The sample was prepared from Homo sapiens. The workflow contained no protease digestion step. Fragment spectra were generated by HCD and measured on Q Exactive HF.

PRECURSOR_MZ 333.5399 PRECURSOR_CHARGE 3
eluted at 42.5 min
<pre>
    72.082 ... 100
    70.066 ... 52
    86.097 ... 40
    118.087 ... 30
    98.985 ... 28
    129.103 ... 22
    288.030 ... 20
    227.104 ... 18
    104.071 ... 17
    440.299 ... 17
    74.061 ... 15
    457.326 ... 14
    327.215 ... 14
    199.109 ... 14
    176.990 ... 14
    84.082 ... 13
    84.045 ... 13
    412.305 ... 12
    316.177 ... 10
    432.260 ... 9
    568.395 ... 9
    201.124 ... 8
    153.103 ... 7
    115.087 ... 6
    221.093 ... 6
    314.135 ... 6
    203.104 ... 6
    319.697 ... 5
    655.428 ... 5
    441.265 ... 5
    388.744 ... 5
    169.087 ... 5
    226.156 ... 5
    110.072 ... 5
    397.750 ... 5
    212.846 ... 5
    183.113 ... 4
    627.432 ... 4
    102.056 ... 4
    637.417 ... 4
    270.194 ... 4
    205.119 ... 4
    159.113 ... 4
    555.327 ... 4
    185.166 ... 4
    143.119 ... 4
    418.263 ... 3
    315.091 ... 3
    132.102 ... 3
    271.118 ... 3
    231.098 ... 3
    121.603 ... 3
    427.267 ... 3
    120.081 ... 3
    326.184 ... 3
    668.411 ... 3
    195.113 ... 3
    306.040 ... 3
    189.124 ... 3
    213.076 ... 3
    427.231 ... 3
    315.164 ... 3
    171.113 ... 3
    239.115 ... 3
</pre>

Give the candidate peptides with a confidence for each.
RLGIKPESV 0.99

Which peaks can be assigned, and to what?
- 70.066: imm. P
- 72.082: imm. V
- 84.045: imm. E-18
- 84.082: imm. K-17
- 86.097: imm. L/I
- 102.056: imm. E
- 118.087: y1
- 143.119: internal LG-28
- 171.113: internal LG
- 199.109: internal PE-28
- 205.119: y2
- 226.156: internal KP
- 227.104: internal PE
- 270.194: b2
- 314.135: internal PES
- 327.215: b3
- 388.744: b7-18(2+)
- 397.750: b7(2+)
- 412.305: a4
- 432.260: b8-18(2+)
- 440.299: b4
- 441.265: b8(2+)
- 568.395: b5

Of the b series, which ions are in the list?
b2, b3, b4, b5, b7 and b8.

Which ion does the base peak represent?
mz=72.082; ion=imm. V; description=the immonium ion of valine

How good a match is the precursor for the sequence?
Error +5.8 ppm vs. calculated m/z 333.5380.

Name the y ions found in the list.
y1 and y2.